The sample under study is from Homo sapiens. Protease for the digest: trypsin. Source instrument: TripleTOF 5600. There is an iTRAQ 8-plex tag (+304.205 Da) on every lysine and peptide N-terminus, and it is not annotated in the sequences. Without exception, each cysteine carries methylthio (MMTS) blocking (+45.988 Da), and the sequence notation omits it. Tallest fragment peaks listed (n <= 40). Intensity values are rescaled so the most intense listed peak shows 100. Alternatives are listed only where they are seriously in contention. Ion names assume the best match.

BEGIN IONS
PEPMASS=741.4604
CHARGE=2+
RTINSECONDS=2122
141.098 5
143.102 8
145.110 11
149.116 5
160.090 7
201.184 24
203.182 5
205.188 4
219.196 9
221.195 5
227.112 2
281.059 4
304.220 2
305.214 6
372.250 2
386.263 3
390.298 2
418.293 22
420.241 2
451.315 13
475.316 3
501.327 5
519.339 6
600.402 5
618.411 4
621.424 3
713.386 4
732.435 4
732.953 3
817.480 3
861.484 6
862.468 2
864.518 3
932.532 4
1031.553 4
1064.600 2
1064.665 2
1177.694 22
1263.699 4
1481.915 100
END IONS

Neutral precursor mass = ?
From (m/z − 1.00728) × 2 we get 1480.906 Da.

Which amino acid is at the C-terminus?
K, lysine.

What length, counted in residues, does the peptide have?
Its length is 8 residues.

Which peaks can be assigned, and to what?
y1 451.32
y3 621.42
y5 864.52
y7 1064.60
b1 418.29
b2 519.34
b3 618.41
b5 861.48
b6 932.53
b2-H2O 501.33
b3-H2O 600.40
a1 390.30
precursor-NH3^2+ 732.95
precursor 1481.92

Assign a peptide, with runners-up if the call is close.
LTVNEAVK (prob. 0.99)